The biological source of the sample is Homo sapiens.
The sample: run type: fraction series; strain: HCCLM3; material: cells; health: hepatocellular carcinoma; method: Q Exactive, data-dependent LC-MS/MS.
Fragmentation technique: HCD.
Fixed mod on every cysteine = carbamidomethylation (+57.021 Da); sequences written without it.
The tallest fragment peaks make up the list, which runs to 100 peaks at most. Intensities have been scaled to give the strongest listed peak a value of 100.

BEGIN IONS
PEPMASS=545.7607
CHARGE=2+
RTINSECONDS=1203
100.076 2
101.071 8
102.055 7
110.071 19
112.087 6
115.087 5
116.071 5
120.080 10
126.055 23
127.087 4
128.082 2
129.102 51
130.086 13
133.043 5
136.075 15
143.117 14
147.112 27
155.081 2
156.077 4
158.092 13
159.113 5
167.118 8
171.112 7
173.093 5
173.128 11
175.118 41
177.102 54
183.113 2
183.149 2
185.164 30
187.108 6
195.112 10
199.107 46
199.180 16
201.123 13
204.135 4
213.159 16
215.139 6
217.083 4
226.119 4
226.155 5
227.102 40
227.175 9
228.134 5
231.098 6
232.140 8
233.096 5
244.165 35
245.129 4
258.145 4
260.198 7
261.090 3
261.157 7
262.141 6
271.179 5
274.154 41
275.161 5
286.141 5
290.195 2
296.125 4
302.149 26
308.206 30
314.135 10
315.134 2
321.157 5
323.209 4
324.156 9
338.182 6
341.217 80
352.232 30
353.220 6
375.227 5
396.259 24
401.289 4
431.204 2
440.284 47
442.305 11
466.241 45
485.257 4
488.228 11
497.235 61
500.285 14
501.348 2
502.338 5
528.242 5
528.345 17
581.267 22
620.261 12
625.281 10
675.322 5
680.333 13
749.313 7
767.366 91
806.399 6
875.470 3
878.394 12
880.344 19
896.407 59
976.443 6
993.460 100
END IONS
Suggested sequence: PPESVDQYR
Match confidence: 99%
Calculated monoisotopic mass: 1089.5091 Da
Precursor mass error: -2.1 ppm
Backbone bonds with an ion: 8 of 8
Measured neutral mass: 1089.507 Da
Residues whose order the peaks leave open: none
Peak annotations: 993.460 -> y8, 767.366 -> y6, 497.235 -> y8++, 896.407 -> y7, 177.102 -> b2-H2O, 466.241 -> y3, 175.118 -> y1, 581.267 -> y4, 136.075 -> immonium Y, 680.333 -> y5, 158.092 -> y1-NH3, 878.394 -> y7-H2O, 488.228 -> y8-H2O++, 314.135 -> PES internal, 195.112 -> b2, 625.281 -> b6, 324.156 -> b3, 167.118 -> a2, 101.071 -> immonium Q, 102.055 -> immonium E, 338.182 -> y2, 112.087 -> immonium R-NH3, 976.443 -> y8-NH3, 321.157 -> y2-NH3, 296.125 -> PES-H2O internal